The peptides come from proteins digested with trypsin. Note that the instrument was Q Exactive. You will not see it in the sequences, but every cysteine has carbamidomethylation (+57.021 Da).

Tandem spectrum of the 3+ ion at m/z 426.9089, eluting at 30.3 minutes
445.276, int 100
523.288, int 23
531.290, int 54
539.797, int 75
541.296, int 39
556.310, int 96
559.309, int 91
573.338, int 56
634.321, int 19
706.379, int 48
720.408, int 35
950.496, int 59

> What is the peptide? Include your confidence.
- SLKTEFQNLAK (prob. 99%)

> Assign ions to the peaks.
445.276 is y4, 531.290 is b9++, 539.797 is y9++, 541.296 is b5-H2O, 556.310 is y5-NH3, 559.309 is b5, 573.338 is y5, 706.379 is b6, 720.408 is y6, 950.496 is y8

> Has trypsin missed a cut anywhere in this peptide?
Cleavage was missed after K3, for a total of 1.

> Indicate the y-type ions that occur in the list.
y4, y5, y6, y8 and y9.

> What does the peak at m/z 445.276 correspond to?
m/z 445.276 = y4; the last 4 residues (NLAK), charge 1+.